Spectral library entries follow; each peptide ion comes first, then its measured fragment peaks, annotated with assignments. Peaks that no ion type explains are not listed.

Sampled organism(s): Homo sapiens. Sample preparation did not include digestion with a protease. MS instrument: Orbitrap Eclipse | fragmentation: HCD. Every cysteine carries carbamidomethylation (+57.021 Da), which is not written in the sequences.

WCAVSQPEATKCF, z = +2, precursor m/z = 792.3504
120.080	31	immonium F
159.089	89	immonium W
319.120	19	a2
326.115	25	y2
347.117	59	b2
418.157	53	b3
454.210	28	y3
852.397	100	y7
1067.481	40	y9
1237.573	35	y11
1397.625	23	y12
Est. probability: 99%

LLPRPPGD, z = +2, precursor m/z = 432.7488
134.043	2	y1
195.112	4	int PP
199.179	41	a2
227.175	9	b2
254.160	24	int PR
288.119	6	y3
319.666	28	y6++
351.212	2	int PRP
367.162	1	y4-H2O
385.171	26	y4
505.285	4	int PRPPG
541.271	6	y5
638.323	100	y6
751.404	2	y7
Est. probability: 99%

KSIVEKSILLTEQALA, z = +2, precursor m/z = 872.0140
203.137	15	y2
231.096	23	int TE
258.106	16	int EQ
329.143	14	int EQA
359.155	38	int TEQ
428.286	24	b4
430.192	18	int TEQA
557.327	32	b5
662.394	17	b12-H2O++
671.405	27	b12++
685.419	30	b6
726.426	22	b13-H2O++
735.428	56	b13++
761.957	37	b14-H2O++
762.446	42	b14-NH3++
770.949	100	b14++
827.493	49	b15++
863.497	21	precursor-NH3++
867.524	19	b8-H2O
885.546	36	b8
998.617	65	b9
1111.711	70	b10
1212.743	28	b11
1341.775	35	b12
1469.847	15	b13
Est. probability: 99%

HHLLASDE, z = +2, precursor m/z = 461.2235
130.049	27	y1-H2O
148.059	84	y1
175.071	10	int SD-CO
185.055	20	int SD-H2O
203.065	32	int SD
245.076	26	y2-H2O
247.129	10	a2
251.150	30	b4++
256.092	12	int ASD-H2O
263.087	58	y2
274.103	6	int ASD
275.124	100	b2
286.669	15	b5++
321.180	8	b6-H2O++
330.185	6	b6++
332.108	6	y3-H2O
350.120	11	y3
364.235	8	int HLL
370.198	76	b3-H2O
378.693	10	b7-H2O++
387.698	14	b7++
388.208	63	b3
421.158	4	y4
435.271	7	int HLLA
452.224	4	precursor-H2O++
473.296	8	a4
501.292	50	b4
544.336	11	a5
554.317	5	b5-H2O
572.326	44	b5
631.364	4	a6
641.351	17	b6-H2O
659.360	15	b6
756.375	7	b7-H2O
774.385	35	b7
Est. probability: 99%

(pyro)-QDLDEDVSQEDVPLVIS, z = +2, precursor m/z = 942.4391
219.132	46	y2
312.156	25	a3
318.204	17	y3
340.151	17	b3
360.104	62	int DED
455.179	87	b4
528.341	36	y5
584.223	42	b5
681.242	30	b6-H2O
699.247	100	b6
770.326	19	a7
798.309	35	b7
Est. probability: 99%